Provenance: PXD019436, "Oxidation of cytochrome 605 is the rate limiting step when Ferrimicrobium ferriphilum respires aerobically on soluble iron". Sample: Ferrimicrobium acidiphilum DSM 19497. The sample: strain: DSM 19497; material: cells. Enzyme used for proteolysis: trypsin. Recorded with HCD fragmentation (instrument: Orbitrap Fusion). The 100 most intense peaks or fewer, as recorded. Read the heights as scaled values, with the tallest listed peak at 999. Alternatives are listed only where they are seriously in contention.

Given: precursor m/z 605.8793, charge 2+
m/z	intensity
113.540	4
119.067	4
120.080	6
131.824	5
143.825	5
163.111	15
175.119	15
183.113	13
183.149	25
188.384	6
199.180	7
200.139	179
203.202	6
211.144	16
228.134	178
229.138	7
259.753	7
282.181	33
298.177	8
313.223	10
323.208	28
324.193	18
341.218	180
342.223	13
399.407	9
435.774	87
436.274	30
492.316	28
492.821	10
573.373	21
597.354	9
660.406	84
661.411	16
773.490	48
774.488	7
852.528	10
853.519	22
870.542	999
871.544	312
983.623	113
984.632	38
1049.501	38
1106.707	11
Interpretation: NLLPLSSIVVR
Estimated confidence: 0.99
Mods: none; Chemical formula: C55H99N15O15; Theoretical neutral mass: 1209.7445 Da; Precursor error: -0.4 ppm; Share of listed intensity explained: 93%; Bonds covered: 6 of 10; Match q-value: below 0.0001; Source protein: 6-carboxy-5,6,7,8-tetrahydropterin synthase (queD, A0A0D8FT82); Organism: Ferrimicrobium acidiphilum; Measured neutral mass: 1209.744 Da; Residues the ladder does not order: N1-L2, S7-V10
Identified fragments: y1 (175.119), y5 (573.373), y6 (660.406), y7 (773.490), y8 (870.542), y8++ (435.774), y9 (983.623), y9++ (492.316), b2 (228.134), b3 (341.218), y8-H2O (852.528), y8-NH3 (853.519), b3-H2O (323.208), b3-NH3 (324.193), a2 (200.139), a3 (313.223), internal-LP-CO (183.149), internal-LP (211.144), internal-PLS (298.177), b2 13C (229.138), b3 13C (342.223), y8++ 13C (436.274), y9++ 13C (492.821), y6 13C (661.411), y7 13C (774.488), y8 13C (871.544), y9 13C (984.632)